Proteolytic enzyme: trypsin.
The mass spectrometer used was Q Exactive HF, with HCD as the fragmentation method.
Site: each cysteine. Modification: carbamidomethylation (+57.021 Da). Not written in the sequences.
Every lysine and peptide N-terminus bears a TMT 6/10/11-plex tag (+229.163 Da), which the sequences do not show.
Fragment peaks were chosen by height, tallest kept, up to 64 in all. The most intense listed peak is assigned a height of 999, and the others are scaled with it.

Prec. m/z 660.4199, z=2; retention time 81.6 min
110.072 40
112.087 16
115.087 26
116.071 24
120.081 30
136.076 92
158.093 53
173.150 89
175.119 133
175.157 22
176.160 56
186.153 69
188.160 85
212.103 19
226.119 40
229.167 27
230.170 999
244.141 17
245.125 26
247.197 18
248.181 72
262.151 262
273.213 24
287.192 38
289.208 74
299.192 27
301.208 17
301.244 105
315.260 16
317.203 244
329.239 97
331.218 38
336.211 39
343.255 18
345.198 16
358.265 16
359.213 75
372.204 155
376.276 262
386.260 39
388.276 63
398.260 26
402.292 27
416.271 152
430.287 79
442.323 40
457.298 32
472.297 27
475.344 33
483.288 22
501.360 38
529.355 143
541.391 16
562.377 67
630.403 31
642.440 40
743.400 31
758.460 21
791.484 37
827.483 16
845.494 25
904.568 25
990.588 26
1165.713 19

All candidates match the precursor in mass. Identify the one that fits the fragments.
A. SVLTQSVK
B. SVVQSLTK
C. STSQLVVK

A
Matched b and y ions by option: 11 for A, 4 for B and 4 for C.

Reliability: 99%
Ions assigned: whole tag 230.170, y1 376.276, b1 317.203, b2 416.271, b3 529.355, a1 289.208, y3 562.377, a2 388.276, a3 501.360, y5 791.484, y2 475.344, b4 630.403, b2-H2O 398.260, y6 904.568, b6 845.494, b5 758.460, y1-H2O 358.265, b6-H2O 827.483